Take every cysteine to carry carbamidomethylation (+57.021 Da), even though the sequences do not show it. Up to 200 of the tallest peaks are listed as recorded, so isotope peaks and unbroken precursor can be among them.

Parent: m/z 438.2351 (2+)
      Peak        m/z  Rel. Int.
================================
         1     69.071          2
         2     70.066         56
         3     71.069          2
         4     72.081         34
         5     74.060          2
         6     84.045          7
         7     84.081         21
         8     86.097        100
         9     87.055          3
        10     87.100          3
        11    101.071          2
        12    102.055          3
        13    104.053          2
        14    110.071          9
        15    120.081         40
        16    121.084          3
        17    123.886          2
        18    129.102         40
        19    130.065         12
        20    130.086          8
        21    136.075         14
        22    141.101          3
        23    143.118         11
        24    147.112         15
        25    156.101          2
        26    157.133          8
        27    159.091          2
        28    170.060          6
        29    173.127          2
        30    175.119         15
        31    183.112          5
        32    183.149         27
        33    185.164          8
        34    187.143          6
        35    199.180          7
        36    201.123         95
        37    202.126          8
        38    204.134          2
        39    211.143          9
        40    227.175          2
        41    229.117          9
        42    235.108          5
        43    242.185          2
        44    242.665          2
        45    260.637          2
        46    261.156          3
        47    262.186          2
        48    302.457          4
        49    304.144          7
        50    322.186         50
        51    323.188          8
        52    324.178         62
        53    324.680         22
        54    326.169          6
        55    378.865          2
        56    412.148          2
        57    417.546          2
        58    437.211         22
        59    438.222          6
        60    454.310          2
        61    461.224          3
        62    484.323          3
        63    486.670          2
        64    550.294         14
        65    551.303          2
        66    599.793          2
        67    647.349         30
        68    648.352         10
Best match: DIPIDFR
Estimated probability: 0.85
Mods: none
Error: +0.9 ppm
Explained intensity: 65%
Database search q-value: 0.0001
Assigned peaks: 86.097 [immonium L/I], 201.123 [a2], 324.178 [y5 2+], 70.066 [immonium P], 322.186 [y2], 120.081 [immonium F], 647.349 [y5], 183.149 [int. IP-CO], 324.680 [y5 2+ iso1], 175.119 [y1], 550.294 [y4], 648.352 [y5 iso1], 229.117 [b2], 211.143 [int. IP], 202.126 [a2 iso1], 323.188 [y2 iso1], 326.169 [b3], 87.100 [immonium L/I iso1], 121.084 [immonium F iso1], 71.069 [immonium P iso1]

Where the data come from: Organism: Nasonia vitripennis. The protein sample was treated with trypsin for digestion. Instrument | Q Exactive HF.